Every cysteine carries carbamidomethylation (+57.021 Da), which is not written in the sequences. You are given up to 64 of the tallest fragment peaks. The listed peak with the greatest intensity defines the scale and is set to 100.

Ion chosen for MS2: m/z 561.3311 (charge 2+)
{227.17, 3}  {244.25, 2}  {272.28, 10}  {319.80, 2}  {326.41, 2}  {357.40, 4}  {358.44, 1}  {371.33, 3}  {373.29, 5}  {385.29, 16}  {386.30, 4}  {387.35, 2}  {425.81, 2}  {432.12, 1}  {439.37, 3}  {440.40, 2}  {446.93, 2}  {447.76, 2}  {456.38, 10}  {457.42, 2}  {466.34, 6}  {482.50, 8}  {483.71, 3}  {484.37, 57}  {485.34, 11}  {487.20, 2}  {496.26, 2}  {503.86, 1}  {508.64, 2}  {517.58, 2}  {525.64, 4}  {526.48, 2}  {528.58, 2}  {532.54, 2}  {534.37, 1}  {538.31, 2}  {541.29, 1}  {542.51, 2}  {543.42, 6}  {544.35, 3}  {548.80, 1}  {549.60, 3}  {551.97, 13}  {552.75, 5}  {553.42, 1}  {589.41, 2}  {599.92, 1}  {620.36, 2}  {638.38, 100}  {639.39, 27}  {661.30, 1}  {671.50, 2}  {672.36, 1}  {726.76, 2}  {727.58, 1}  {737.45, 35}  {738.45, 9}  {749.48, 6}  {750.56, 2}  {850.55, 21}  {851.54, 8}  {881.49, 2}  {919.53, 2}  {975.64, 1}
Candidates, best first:
#1 TGIIVPPAPEK	99%
Mods: none | Calculated monoisotopic mass: 1120.6492 Da | Precursor error: -1.4 ppm | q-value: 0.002
Peaks accounted for: 272.28 -> b3, 357.40 -> a4, 373.29 -> y3, 385.29 -> b4, 386.30 -> b4 M+1, 456.38 -> a5, 466.34 -> b5-H2O, 482.50 -> y9(2+), 484.37 -> b5, 485.34 -> b5 M+1, 620.36 -> y6-H2O, 638.38 -> y6, 639.39 -> y6 M+1, 737.45 -> y7, 738.45 -> y7 M+1, 749.48 -> b8, 750.56 -> b8 M+1, 850.55 -> y8, 851.54 -> y8 M+1

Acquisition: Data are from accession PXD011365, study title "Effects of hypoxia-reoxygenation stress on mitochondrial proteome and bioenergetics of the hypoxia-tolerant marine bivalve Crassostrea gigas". The material is from Magallana gigas. Sample conditions: material: gill mitochondria; extract: phosphoprotein-enriched mitochondrial proteins. Enzyme: trypsin. Fragment m/z values are accurate only to about 0.5.